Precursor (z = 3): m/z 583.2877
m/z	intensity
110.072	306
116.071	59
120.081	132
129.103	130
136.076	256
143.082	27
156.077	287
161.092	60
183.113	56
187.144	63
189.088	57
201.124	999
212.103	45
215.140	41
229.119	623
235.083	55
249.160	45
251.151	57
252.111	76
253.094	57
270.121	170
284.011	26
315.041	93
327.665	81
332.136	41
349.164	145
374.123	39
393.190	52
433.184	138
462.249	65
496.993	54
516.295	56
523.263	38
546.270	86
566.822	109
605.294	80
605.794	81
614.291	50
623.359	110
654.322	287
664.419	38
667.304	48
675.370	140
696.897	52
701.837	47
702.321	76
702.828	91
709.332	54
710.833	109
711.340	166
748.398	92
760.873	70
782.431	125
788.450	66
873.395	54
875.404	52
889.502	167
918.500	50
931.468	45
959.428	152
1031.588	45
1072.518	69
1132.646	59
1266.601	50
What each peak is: 156.077 y_1 | 270.121 y_2 | 433.184 y_3 | 546.270 y_4 | 709.332 y_5 | 959.428 y_7 | 1072.518 y_8 | 605.294 y_9²⁺ | 710.833 y_11²⁺ | 229.119 b_2 | 252.111 y_2-H2O | 253.094 y_2-NH3 | 701.837 y_11-H2O²⁺ | 702.321 y_11-NH3²⁺ | 201.124 a_2 | 212.103 int(PN) | 251.151 int(HL) | 349.164 int(PNH) | 462.249 int(PNHL) | 110.072 H immonium | 136.076 Y immonium | 605.794 y_9²⁺ iso1 | 702.828 y_11-NH3²⁺ iso1 | 711.340 y_11²⁺ iso1
Candidates, best first:
  DLVPNHLSYYLYNH	99%
Modified residues: none | Formula: C82H114N20O23 | Mass error: +2.7 ppm | Explained intensity: 59% | From protein: Leucine--tRNA ligase, cytoplasmic (LARS1, Q9P2J5) | Residues: 676-689 | Taxon: Homo sapiens | Observed mass: 1746.841 Da

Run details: The specimen is from Homo sapiens. Acquired with HCD fragmentation.